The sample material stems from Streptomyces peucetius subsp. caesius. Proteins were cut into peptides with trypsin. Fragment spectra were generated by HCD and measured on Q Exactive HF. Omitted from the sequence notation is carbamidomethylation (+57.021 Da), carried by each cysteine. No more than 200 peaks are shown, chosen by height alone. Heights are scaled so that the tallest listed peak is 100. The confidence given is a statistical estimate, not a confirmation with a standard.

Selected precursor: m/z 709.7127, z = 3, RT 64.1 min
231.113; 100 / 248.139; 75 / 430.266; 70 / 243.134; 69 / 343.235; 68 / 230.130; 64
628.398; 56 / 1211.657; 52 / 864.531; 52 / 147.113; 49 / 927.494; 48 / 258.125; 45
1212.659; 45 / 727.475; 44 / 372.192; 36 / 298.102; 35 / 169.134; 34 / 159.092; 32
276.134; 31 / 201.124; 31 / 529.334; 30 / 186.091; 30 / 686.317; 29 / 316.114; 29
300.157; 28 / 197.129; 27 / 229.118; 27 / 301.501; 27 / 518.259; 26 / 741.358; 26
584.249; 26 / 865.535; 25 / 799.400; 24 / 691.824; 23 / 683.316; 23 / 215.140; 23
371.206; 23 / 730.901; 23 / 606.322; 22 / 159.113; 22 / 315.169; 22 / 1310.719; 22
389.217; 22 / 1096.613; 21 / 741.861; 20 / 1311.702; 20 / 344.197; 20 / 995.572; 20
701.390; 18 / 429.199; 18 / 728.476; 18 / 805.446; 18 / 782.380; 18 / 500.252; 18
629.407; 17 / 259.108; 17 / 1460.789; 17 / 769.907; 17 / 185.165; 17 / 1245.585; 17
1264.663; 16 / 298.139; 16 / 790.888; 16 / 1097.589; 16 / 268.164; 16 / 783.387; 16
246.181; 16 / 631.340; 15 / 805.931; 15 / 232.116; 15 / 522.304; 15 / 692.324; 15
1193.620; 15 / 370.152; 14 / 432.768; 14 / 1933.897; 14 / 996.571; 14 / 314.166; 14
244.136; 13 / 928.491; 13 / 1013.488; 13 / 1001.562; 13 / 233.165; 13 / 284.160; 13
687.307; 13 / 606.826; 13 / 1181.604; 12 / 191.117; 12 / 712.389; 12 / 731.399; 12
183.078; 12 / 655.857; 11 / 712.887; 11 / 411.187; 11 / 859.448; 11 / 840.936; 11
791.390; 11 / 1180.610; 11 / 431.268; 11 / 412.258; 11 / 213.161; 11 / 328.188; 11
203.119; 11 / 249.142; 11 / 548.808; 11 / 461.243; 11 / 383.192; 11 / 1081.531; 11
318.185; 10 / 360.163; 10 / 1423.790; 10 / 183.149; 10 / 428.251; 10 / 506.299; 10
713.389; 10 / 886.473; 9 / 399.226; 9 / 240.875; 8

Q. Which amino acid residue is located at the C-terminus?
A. Residue: lysine (K).

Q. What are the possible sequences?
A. QFLEADLVDTMHVVVSPVK, almost certain

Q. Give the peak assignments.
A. 147.113 [y1 +K] | 246.181 [y2 +V] | 343.235 [y3 +P] | 430.266 [y4 +S] | 529.334 [y5 +V] | 628.398 [y6 +V] | 727.475 [y7 +V] | 864.531 [y8 +H] | 432.768 [y8++] | 995.572 [y9 +M] | 1096.613 [y10 +T] | 548.808 [y10++] | 1211.657 [y11 +D] | 606.322 [y11++] | 1310.719 [y12 +V] | 655.857 [y12++] | 1423.790 [y13 +L] | 712.389 [y13++] | 769.907 [y14++ +D] | 805.446 [y15++ +A] | 276.134 [b2 +QF] | 389.217 [b3 +L] | 518.259 [b4 +E] | 412.258 [y4-H2O] | 1193.620 [y11-H2O] | 258.125 [b2-H2O] | 259.108 [b2-NH3] | 371.206 [b3-H2O] | 372.192 [b3-NH3] | 500.252 [b4-H2O] | 686.317 [b6-H2O] | 687.307 [b6-NH3] | 799.400 [b7-H2O] | 1013.488 [b9-H2O] | 1245.585 [b11-H2O] | 691.824 [b12-H2O++] | 741.358 [b13-H2O++] | 790.888 [b14-H2O++] | 248.139 [a2] | 169.134 [int. PV-CO] | 185.165 [int. LV-CO] | 197.129 [int. PV] | 201.124 [int. DL-CO] | 213.161 [int. LV] | 215.140 [int. LE-CO] | 229.118 [int. DL] | 243.134 [int. LE] | 284.160 [int. VSP] | 298.102 [int. EAD-H2O] | 300.157 [int. ADL] | 316.114 [int. EAD] | 328.188 [int. DLV] | 370.152 [int. TMH] | 399.226 [int. ADLV] | 429.199 [int. LEAD] | 244.136 [int. LE M+1] | 249.142 [a2 M+1] | 431.268 [y4 M+1] | 606.826 [y11++ M+1] | 629.407 [y6 M+1] | 692.324 [b12-H2O++ M+1] | 712.887 [y13++ M+1] | 713.389 [y13++ M+2] | 728.476 [y7 M+1] | 741.861 [b13-H2O++ M+1] | 791.390 [b14-H2O++ M+1] | 865.535 [y8 M+1] | 996.571 [y9 M+1] | 1212.659 [y11 M+1]